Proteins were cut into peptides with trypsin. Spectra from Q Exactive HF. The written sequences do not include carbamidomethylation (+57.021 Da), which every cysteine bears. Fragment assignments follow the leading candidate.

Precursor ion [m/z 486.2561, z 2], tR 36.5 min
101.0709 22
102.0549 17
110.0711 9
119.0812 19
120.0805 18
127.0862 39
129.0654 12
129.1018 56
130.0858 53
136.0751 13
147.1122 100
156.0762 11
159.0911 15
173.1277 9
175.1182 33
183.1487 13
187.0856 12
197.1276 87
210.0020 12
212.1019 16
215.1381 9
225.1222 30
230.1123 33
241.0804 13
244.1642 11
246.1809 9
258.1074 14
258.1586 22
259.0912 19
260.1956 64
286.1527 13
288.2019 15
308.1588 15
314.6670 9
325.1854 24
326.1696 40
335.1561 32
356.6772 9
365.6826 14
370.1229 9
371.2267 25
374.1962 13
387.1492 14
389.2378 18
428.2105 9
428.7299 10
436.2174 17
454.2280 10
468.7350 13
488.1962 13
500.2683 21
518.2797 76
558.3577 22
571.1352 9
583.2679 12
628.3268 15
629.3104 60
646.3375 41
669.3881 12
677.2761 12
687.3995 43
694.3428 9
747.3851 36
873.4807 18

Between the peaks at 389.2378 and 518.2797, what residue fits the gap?
Measured gap 129.0419 versus residue mass 129.0426: a match to glutamate (E).

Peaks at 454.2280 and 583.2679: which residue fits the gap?
The gap comes to 129.0399. The residue that fits is glutamate (E), residue mass 129.0426.

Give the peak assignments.
147.1122: y1 +K, 260.1956: y2 +I, 389.2378: y3 +E, 518.2797: y4 +E, 646.3375: y5 +Q, 747.3851: y6 +T, 374.1962: y6^2, 225.1222: b2 +[Gln->pyro-Glu]-QL, 326.1696: b3 +T, 454.2280: b4 +Q, 583.2679: b5 +E, 129.1018: y1-18, 130.0858: y1-17, 371.2267: y3-18, 500.2683: y4-18, 628.3268: y5-18, 629.3104: y5-17, 314.6670: y5-18^2, 365.6826: y6-17^2, 308.1588: b3-18, 436.2174: b4-18, 197.1276: a2, 212.1019: internal-TQ-18, 215.1381: internal-LT, 230.1123: internal-TQ, 241.0804: internal-EE-18, 258.1074: internal-QE, 259.0912: internal-EE, 387.1492: internal-QEE, 488.1962: internal-TQEE, 101.0709: Q immonium, 102.0549: E immonium

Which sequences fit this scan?
[Gln->pyro-Glu]-QLTQEEIK
How sure: 99%

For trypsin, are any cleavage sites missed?
None.

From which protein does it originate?
peptidylprolyl isomerase (LOC116294251, A0A6P8HPY9, Actinia tenebrosa), residues 152 to 159.

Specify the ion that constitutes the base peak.
The peak at m/z 147.1122 is the ion y1, which here means the last residue (K), charge 1+.